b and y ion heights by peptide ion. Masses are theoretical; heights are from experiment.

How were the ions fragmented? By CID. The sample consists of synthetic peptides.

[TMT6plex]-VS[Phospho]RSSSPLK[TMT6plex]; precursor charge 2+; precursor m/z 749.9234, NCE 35
[329.239] 13 b1
[370.189] 29 b4(2+)
[376.276] 58 y1
[380.742] 2 y5(2+)
[413.705] 5 b5(2+)
[424.258] 1 y6(2+)
[489.360] 5 y2
[496.237] 4 b2
[502.309] 5 y7(2+)
[505.747] 14 b7(2+)
[562.289] 28 b8(2+)
[585.808] 12 y8(2+)
[586.413] 100 y3
[652.338] 54 b3
[673.445] 54 y4
[739.370] 13 b4
[760.477] 16 y5
[826.402] 8 b5
[847.509] 22 y6
[913.434] 14 b6
[1003.610] 33 y7
[1010.487] 6 b7
[1123.571] 30 b8
[1170.608] 10 y8

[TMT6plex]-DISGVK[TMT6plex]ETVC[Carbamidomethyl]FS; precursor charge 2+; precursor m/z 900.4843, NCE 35
[345.197] 22 b1
[413.149] 2 y3
[458.281] 11 b2
[512.217] 1 y4
[529.834] 13 b6(2+)
[545.313] 7 b3
[594.355] 32 b7(2+)
[602.335] 9 b4
[613.265] 2 y5
[628.331] 1 y9(2+)
[644.879] 45 b8(2+)
[694.414] 55 b9(2+)
[701.403] 12 b5
[742.308] 4 y6
[774.429] 100 b10(2+)
[847.963] 74 b11(2+)
[1058.661] 8 b6
[1099.566] 14 y7
[1187.704] 6 b7
[1198.634] 2 y8
[1255.655] 10 y9
[1288.751] 4 b8
[1342.687] 14 y10
[1387.820] 9 b9
[1455.771] 11 y11

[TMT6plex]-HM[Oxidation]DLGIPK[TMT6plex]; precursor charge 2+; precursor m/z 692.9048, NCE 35
[367.229] 10 b1
[376.276] 10 y1
[473.328] 100 y2
[514.265] 4 b2
[586.413] 5 y3
[629.291] 42 b3
[643.434] 15 y4
[742.376] 7 b4
[756.518] 56 y5
[799.397] 9 b5
[871.545] 8 y6
[912.481] 44 b6
[1009.534] 2 b7
[1018.580] 7 y7

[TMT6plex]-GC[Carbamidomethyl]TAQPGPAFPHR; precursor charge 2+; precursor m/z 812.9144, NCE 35
[287.192] 3 b1
[391.209] 1 y7(2+)
[409.231] 16 y3
[447.222] 8 b2
[539.283] 2 y10(2+)
[548.270] 12 b3
[556.299] 9 y4
[619.307] 25 b4
[627.336] 1 y5
[724.389] 15 y6
[725.859] 5 b12(2+)
[747.366] 100 b5
[781.410] 16 y7
[844.418] 2 b6
[878.463] 100 y8
[901.440] 9 b7
[1006.522] 12 y9
[1069.530] 13 b9
[1077.559] 13 y10
[1178.607] 9 y11
[1216.598] 31 b10
[1338.637] 4 y12
[1450.710] 17 b12

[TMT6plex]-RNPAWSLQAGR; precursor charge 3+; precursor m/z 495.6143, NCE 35
[175.119] 11 y1
[193.639] 24 b1(2+)
[216.122] 1 y4(2+)
[232.140] 5 y2
[250.661] 48 b2(2+)
[272.664] 2 y5(2+)
[299.187] 10 b3(2+)
[303.178] 19 y3
[334.706] 45 b4(2+)
[386.271] 8 b1
[409.219] 3 y7(2+)
[427.745] 44 b5(2+)
[431.236] 44 y4
[444.738] 1 y8(2+)
[471.261] 33 b6(2+)
[500.314] 5 b2
[527.803] 29 b7(2+)
[544.320] 46 y5
[591.833] 72 b8(2+)
[597.367] 6 b3
[627.351] 55 b9(2+)
[631.352] 100 y6
[655.862] 82 b10(2+)
[668.404] 17 b4
[817.432] 69 y7
[854.483] 5 b5
[888.469] 3 y8
[941.515] 4 b6
[985.521] 36 y9
[1054.599] 4 b7
[1099.564] 4 y10

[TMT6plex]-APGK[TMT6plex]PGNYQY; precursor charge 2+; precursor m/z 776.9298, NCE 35
[301.207] 36 b1
[455.282] 2 b3
[473.203] 1 y3
[483.810] 4 b6(2+)
[540.832] 21 b7(2+)
[578.303] 2 y8(2+)
[622.364] 24 b8(2+)
[626.830] 55 y9(2+)
[644.267] 2 y5
[686.393] 80 b9(2+)
[741.320] 46 y6
[812.539] 39 b4
[966.614] 1 b6
[1080.657] 4 b7
[1098.578] 5 y7
[1155.600] 3 y8
[1243.720] 4 b8
[1252.652] 100 y9

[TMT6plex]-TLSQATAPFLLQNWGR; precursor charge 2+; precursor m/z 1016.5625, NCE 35
[331.218] 8 b1
[418.220] 4 y3
[444.302] 19 b2
[531.334] 16 b3
[532.263] 8 y4
[659.393] 31 b4
[660.321] 21 y5
[730.430] 38 b5
[773.405] 18 y6
[794.915] 10 y14(2+)
[831.477] 45 b6
[851.457] 4 y15(2+)
[886.489] 10 y7
[902.514] 66 b7
[999.567] 14 b8
[1033.558] 4 y8
[1130.611] 100 y9
[1146.636] 9 b9
[1201.648] 39 y10
[1259.720] 10 b10
[1302.695] 43 y11
[1372.804] 10 b11
[1373.732] 37 y12
[1500.862] 6 b12
[1501.791] 12 y13
[1588.823] 32 y14
[1614.905] 3 b13
[1701.907] 12 y15
[1800.985] 2 b14
[1858.006] 3 b15

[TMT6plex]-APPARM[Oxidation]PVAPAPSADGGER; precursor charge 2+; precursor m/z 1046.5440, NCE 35
[361.183] 1 y3
[418.204] 100 y4
[533.231] 6 y5
[604.269] 4 y6
[652.871] 1 b11(2+)
[701.397] 3 b12(2+)
[722.451] 3 b5
[744.913] 2 b13(2+)
[780.432] 2 b14(2+)
[788.353] 5 y8
[837.945] 5 b15(2+)
[847.918] 1 y17(2+)
[859.390] 2 y9
[866.456] 2 b16(2+)
[869.486] 6 b6
[896.444] 22 y18(2+)
[956.443] 9 y10
[959.488] 4 b18(2+)
[966.539] 4 b7
[1027.480] 5 y11
[1065.608] 2 b8
[1136.645] 4 b9
[1223.601] 11 y13
[1304.735] 3 b11
[1370.637] 3 y14
[1488.819] 1 b13
[1559.857] 4 b14
[1674.884] 87 b15
[1917.969] 6 b18

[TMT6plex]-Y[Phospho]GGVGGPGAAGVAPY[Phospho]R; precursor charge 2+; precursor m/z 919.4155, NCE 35
[418.149] 3 y2
[473.200] 13 b1
[515.201] 76 y3
[530.221] 7 b2
[586.238] 84 y4
[587.243] 31 b3
[685.307] 13 y5
[686.311] 41 b4
[742.328] 52 y6
[743.333] 51 b5
[800.354] 50 b6
[813.365] 32 y7
[884.403] 16 y8
[897.407] 8 b7
[941.424] 14 y9
[954.428] 16 b8
[1025.465] 33 b9
[1038.477] 41 y10
[1095.498] 26 y11
[1096.503] 55 b10
[1152.520] 44 y12
[1153.524] 35 b11
[1251.588] 14 y13
[1252.593] 84 b12
[1308.610] 8 y14
[1323.630] 100 b13
[1365.631] 15 y15
[1663.712] 5 b15

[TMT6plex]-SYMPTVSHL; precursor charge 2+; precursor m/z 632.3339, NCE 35
[269.161] 27 y2
[317.202] 2 b1
[356.193] 27 y3
[455.261] 9 y4
[480.266] 13 b2
[556.309] 2 y5
[566.787] 100 b8(2+)
[611.306] 41 b3
[653.362] 12 y6
[708.359] 1 b4
[784.402] 2 y7
[809.406] 20 b5
[908.475] 63 b6
[947.466] 2 y8
[995.507] 94 b7

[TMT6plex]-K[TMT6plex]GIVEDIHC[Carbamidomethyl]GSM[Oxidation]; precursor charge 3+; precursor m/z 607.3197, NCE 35
[253.085] 1 y2
[379.270] 3 b3(2+)
[428.805] 2 b4(2+)
[470.137] 9 y4
[493.326] 7 b5(2+)
[532.213] 1 y9(2+)
[550.839] 100 b6(2+)
[587.428] 2 b1
[588.755] 3 y10(2+)
[675.911] 30 b8(2+)
[720.280] 13 y6
[755.926] 5 b9(2+)
[784.437] 3 b10(2+)
[827.953] 2 b11(2+)
[1100.672] 1 b6
[1213.756] 2 b7

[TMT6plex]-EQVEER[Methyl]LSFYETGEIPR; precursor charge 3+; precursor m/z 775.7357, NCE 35
[272.172] 4 y2
[359.213] 5 b1
[385.256] 16 y3
[487.271] 8 b2
[507.775] 4 b6(2+)
[514.298] 1 y4
[556.275] 3 y9(2+)
[564.317] 2 b7(2+)
[571.320] 6 y5
[586.340] 11 b3
[599.791] 2 y10(2+)
[607.833] 4 b8(2+)
[672.367] 23 y6
[681.367] 4 b9(2+)
[715.382] 51 b4
[741.391] 14 y12(2+)
[762.898] 4 b10(2+)
[801.410] 8 y7
[805.912] 56 y13(2+)
[827.420] 29 b11(2+)
[844.425] 14 b5
[870.434] 3 y14(2+)
[877.944] 6 b12(2+)
[906.454] 13 b13(2+)
[919.968] 6 y15(2+)
[964.473] 12 y8
[970.976] 100 b14(2+)
[983.997] 7 y16(2+)
[1027.518] 22 b15(2+)
[1076.044] 6 b16(2+)
[1111.542] 8 y9
[1198.574] 12 y10
[1311.658] 7 y11

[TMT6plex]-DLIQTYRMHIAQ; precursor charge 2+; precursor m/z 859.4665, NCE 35
[345.197] 34 b1
[458.281] 21 b2
[459.734] 4 y7(2+)
[468.257] 2 y4
[560.322] 8 b7(2+)
[571.365] 23 b3
[574.287] 1 y9(2+)
[599.297] 3 y5
[625.842] 4 b8(2+)
[630.830] 4 y10(2+)
[687.372] 6 y11(2+)
[694.371] 75 b9(2+)
[699.424] 18 b4
[750.913] 62 b10(2+)
[755.398] 11 y6
[786.432] 100 b11(2+)
[800.472] 13 b5
[918.461] 10 y7
[963.535] 5 b6
[1019.509] 16 y8
[1119.636] 9 b7
[1147.568] 27 y9
[1250.677] 6 b8
[1260.652] 15 y10
[1373.736] 20 y11
[1387.735] 4 b9